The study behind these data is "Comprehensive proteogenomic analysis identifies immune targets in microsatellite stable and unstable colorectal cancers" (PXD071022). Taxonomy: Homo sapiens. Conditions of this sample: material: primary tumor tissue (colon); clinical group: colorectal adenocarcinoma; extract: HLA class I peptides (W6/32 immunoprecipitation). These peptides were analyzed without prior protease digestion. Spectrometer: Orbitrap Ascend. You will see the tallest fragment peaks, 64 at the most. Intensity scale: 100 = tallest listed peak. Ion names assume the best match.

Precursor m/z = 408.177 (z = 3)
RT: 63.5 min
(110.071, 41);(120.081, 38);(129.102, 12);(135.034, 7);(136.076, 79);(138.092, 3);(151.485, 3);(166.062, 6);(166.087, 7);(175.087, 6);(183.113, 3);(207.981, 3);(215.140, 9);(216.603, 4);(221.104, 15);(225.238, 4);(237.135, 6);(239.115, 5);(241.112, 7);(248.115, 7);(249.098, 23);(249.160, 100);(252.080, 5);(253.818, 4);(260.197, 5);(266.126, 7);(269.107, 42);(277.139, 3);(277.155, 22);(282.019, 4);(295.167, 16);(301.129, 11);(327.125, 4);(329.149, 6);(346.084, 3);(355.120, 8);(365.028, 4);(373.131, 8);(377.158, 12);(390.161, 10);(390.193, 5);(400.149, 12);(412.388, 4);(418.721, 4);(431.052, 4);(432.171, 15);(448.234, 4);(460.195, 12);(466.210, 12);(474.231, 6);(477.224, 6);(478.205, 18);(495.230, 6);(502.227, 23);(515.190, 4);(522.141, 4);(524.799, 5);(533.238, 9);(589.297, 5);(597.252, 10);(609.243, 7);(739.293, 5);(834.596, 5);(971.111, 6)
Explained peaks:
imm(H)	110.071
imm(F)	120.081
imm(Y)	136.076
y1	166.087
b4-18^2	239.115
b4^2	248.115
b2-17	249.098
b2	266.126
y2	329.149
b3-17	377.158
int(MMH)	400.149
int(MHY)	432.171
y3	466.210
b4-18	477.224
b4-17	478.205
b4	495.230
y4	597.252
b5-17	609.243
b6-18	739.293
Leading candidate: QHQTMMHYF, 0.99
Modifications: none | Theoretical neutral mass: 1221.5059 Da | Intensity explained: 42% | Bond coverage: 6 of 8 | Protein match: DCC-interacting protein 13-alpha (APPL1, Q9UKG1) | Position in protein: 174-182 | Taxon: Homo sapiens | Precursor neutral mass: 1221.509 Da | Order not shown by the fragments: Q1-H2, Q3-T4